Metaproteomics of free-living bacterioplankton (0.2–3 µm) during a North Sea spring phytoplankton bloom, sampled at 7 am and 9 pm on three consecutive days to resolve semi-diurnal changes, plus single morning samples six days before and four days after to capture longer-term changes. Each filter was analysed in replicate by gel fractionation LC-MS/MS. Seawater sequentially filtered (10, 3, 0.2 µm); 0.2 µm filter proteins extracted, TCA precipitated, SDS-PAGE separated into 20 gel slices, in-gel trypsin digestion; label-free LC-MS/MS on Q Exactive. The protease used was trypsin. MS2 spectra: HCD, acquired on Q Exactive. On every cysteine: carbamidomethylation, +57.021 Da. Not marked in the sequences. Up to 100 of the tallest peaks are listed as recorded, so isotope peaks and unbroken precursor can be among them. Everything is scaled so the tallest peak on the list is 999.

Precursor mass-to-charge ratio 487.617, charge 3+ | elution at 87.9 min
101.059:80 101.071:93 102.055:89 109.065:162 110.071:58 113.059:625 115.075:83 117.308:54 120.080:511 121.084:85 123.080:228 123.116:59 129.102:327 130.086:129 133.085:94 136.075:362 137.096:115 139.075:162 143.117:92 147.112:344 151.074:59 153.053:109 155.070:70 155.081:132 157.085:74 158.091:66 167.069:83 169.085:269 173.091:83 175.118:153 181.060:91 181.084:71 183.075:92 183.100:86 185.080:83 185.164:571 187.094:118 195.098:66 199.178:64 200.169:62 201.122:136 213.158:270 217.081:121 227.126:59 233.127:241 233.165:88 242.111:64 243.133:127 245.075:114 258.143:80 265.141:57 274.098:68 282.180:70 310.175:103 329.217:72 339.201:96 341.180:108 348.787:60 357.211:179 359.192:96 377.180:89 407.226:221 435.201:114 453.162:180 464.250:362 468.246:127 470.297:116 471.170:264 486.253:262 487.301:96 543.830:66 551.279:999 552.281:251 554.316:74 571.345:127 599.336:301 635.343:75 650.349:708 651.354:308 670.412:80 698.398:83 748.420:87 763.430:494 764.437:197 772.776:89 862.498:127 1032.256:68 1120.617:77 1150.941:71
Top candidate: VLESGLVLVSGPYK [high]
PTMs: none
Calculated mass: 1459.8286 Da
Bond coverage: 9 of 13
Order not shown by the fragments: V1-L2, E3-L6
Explained peaks: 102.055: Imm-E; 129.102: y1-H2O; 130.086: y1-NH3; 136.075: Imm-Y; 147.112: y1; 185.164: a2; 213.158: b2; 242.111: internal SGP; 258.143: internal SGL; 310.175: y2; 341.180: internal VSGP; 357.211: internal SGLV; 407.226: y3; 464.250: y4; 468.246: b5-H2O; 551.279: y5; 552.281: y5 M+1; 571.345: a6; 599.336: b6; 650.349: y6; 651.354: y6 M+1; 670.412: a7; 698.398: b7; 763.430: y7; 764.437: y7 M+1; 862.498: y8